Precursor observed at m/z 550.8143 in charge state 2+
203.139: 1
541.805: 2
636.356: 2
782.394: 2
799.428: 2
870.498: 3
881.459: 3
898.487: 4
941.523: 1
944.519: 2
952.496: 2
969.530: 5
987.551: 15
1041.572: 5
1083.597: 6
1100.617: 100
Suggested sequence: RPRPEYVAI - 0.99
Modifications: none
Mass error: +0.2 ppm
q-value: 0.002
Source protein: Tectonic-3 (TCTN3, Q6NUS6)
Residues: 453-461
Organism: Homo sapiens
Neutral mass: 1099.614 Da
Marked peaks:
203.139: 1 y2
541.805: 2 parent-H2O++
636.356: 2 b5
782.394: 2 b6-NH3
799.428: 2 b6
870.498: 3 a7
881.459: 3 b7-NH3
898.487: 4 b7
941.523: 1 none
944.519: 2 y8
952.496: 2 b8-NH3
969.530: 5 b8
987.551: 15 none
1041.572: 5 none
1083.597: 6 none
1100.617: 100 parent

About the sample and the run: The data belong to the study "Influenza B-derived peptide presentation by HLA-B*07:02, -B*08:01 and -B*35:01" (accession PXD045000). organism=Homo sapiens. Cryomilled cell lysis, HLA-I immunoaffinity purification with W6/32, acid elution, RP-HPLC fractionation pooled into 9 pools, iRT peptides spiked; DDA LC-MS/MS on Q Exactive Plus. Experimental condition: strain: C1R.B*07:02; material: B-lymphoblastoid cells; genotype: transfected with HLA-B*07:02; treatment: uninfected; extract: HLA class I peptides immunopurified with W6/32 antibody; fraction: pool 5. Measurement was carried out with no protease digestion.